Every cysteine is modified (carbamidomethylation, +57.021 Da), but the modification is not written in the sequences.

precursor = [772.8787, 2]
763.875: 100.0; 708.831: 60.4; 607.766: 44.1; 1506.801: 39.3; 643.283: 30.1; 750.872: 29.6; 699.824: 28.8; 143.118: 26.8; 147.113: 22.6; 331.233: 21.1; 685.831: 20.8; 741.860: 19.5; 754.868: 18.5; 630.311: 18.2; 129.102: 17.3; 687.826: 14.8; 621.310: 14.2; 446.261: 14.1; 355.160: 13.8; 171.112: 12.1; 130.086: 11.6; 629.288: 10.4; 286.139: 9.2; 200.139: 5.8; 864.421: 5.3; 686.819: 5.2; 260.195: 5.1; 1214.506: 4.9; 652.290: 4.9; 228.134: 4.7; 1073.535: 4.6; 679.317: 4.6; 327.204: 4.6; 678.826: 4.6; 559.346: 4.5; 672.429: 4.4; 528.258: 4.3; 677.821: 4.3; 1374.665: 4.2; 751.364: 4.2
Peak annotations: y1-H2O = 129.102, y1-NH3 = 130.086, a2 = 143.118, y1 = 147.113, b2 = 171.112, y2 = 260.195, b3 = 286.139, y3 = 331.233, b4-H2O = 355.160, y4 = 446.261, y9-H2O²⁺ = 528.258, y5 = 559.346, y11-H2O²⁺ = 621.310, y11²⁺ = 630.311, y6 = 672.429, y12-H2O²⁺ = 678.826, y12-NH3²⁺ = 679.317, y12²⁺ = 687.826, parent-H2O²⁺ = 763.875, y9 = 1073.535, b11 = 1214.506, y12 = 1374.665
First choice: AVDSVFDTILDALK + a calcium ion in place of two protons (+37.947 Da) (site open)
Confidence: 0.90
Protein: DNA-binding protein HU 1 (hbs, P08821); Protein positions: 24-37; Organism: Bacillus subtilis; Precursor neutral mass: 1543.743 Da

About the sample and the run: Organisms in this study: Escherichia coli and Bacillus subtilis subsp. subtilis 6051-HGW. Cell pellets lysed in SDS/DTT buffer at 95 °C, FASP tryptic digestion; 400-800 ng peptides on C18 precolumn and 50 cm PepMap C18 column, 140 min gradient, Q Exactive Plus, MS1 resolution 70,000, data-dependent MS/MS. The proteins had been digested by trypsin. These are HCD spectra acquired on Q Exactive Plus.